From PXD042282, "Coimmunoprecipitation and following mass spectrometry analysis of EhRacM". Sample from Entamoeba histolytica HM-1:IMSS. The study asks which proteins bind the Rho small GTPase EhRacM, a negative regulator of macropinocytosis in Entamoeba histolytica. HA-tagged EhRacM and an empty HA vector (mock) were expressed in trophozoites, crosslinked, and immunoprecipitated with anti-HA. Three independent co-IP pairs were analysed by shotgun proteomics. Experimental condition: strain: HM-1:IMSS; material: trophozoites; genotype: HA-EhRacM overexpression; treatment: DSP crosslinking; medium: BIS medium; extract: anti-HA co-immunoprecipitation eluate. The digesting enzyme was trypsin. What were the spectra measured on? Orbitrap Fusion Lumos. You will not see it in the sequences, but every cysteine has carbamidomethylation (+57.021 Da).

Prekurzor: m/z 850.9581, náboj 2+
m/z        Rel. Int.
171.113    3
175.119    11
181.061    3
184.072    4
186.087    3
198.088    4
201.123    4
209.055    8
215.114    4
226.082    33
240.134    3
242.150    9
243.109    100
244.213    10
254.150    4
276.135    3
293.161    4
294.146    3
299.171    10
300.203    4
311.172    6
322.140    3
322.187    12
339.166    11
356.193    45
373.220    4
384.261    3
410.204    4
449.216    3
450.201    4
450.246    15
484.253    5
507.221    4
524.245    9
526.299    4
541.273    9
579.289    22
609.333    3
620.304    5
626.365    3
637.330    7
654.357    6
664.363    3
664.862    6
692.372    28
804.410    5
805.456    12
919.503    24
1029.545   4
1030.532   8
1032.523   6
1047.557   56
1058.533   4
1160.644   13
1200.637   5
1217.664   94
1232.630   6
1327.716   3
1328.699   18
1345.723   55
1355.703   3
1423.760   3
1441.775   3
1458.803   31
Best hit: NQLQGIQNIIEQFR (confidence 99%)
Error: +0.6 ppm | Explained intensity: 84% | Backbone bonds with an ion: 12 of 13 | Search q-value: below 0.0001 | Protein: Syntaxin, putative (EHI_139030, A0A8U0WNX3) | Taxon: Entamoeba histolytica | Residues whose order the peaks leave open: N1-Q2
Labelled peaks: 175.119 (y1 +R) | 322.187 (y2 +F) | 450.246 (y3 +Q) | 579.289 (y4 +E) | 692.372 (y5 +I) | 805.456 (y6 +I) | 919.503 (y7 +N) | 1047.557 (y8 +Q) | 1160.644 (y9 +I) | 1217.664 (y10 +G) | 609.333 (y10++) | 1345.723 (y11 +Q) | 1458.803 (y12 +L) | 243.109 (b2 +NQ) | 356.193 (b3 +L) | 484.253 (b4 +Q) | 541.273 (b5 +G) | 654.357 (b6 +I) | 1029.545 (y8-H2O) | 1030.532 (y8-NH3) | 1200.637 (y10-NH3) | 1327.716 (y11-H2O) | 1328.699 (y11-NH3) | 664.363 (y11-H2O++) | 1441.775 (y12-NH3) | 226.082 (b2-NH3) | 339.166 (b3-NH3) | 524.245 (b5-NH3) | 637.330 (b6-NH3) | 215.114 (a2) | 626.365 (a6) | 171.113 (int GI) | 186.087 (int QG) | 242.150 (int QL) | 276.135 (int QF) | 299.171 (int LQG)